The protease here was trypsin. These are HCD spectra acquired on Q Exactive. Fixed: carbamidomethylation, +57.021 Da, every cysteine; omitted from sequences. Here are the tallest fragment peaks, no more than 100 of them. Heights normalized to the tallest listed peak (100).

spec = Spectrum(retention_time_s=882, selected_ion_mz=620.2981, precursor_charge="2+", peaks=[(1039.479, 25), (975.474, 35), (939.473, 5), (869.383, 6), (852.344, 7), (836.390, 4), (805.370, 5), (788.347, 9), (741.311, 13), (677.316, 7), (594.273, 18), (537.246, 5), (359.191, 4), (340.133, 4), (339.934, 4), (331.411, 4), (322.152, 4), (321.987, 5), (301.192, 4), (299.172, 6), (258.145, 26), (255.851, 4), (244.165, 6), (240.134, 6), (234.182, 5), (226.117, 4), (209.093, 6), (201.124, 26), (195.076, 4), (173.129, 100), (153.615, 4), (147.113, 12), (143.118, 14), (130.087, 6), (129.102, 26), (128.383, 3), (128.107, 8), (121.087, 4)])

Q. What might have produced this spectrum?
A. TVGLQM[+15.9949]GSSSEK
Chance of being right: 99%
Other contenders: -

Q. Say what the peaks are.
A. y1-H2O at 129.102, y1-NH3 at 130.087, y1 at 147.113, a2 at 173.129, b2 at 201.124, b3-H2O at 240.134, b3 at 258.145, internal-GLQ at 299.172, y5 at 537.246, y6 at 594.273, y7 at 741.311, y8-CH4SO at 805.370, y8-NH3 at 852.344, y10-CH4SO at 975.474, y10 at 1039.479

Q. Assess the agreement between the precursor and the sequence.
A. Computed m/z 620.2979, giving +0.3 ppm error.